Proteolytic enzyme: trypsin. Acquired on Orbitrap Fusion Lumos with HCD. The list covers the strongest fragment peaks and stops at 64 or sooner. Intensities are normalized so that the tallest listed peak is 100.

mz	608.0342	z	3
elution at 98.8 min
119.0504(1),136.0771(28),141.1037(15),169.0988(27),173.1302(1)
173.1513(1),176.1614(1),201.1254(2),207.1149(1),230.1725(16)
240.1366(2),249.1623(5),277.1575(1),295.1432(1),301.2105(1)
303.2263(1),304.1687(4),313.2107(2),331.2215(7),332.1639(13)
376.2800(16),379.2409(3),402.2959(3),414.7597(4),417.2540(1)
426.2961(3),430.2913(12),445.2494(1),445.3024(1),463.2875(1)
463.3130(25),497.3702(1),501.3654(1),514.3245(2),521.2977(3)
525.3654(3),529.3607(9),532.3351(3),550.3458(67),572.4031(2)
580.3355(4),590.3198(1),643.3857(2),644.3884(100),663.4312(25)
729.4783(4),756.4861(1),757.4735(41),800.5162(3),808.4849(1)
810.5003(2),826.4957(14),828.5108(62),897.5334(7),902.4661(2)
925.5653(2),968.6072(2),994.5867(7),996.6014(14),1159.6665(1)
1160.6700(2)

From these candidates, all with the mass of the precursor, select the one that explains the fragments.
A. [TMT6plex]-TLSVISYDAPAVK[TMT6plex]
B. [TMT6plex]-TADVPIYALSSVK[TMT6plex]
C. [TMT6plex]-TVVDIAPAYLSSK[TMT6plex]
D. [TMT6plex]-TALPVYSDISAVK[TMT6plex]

C. b and y ion matches: 2 for A, 4 for B, 16 for C and 2 for D.

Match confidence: almost certain, 99%
Ions assigned: Imm-Y (136.0771) | AP-CO internal (141.1037) | AP internal (169.0988) | LS-CO internal (173.1302) | LS internal (201.1254) | cleaved tag (230.1725) | APA internal (240.1366) | YL-CO internal (249.1623) | YL internal (277.1575) | a1 (303.2263) | b1 (331.2215) | PAY internal (332.1639) | y1 (376.2800) | a2 (402.2959) | b2 (430.2913) | PAYL internal (445.2494) | y2-H2O (445.3024) | y2 (463.3130) | a3 (501.3654) | b3 (529.3607) | y3-H2O (532.3351) | y3 (550.3458) | b4 (644.3884) | y4 (663.4312) | a5 (729.4783) | b5 (757.4735) | a6 (800.5162) | y5-H2O (808.4849) | b6-H2O (810.5003) | y5 (826.4957) | b6 (828.5108) | y6 (897.5334) | b7 (925.5653) | a8 (968.6072) | y7 (994.5867) | b8 (996.6014) | b9 (1159.6665) | b9 isotope (1160.6700)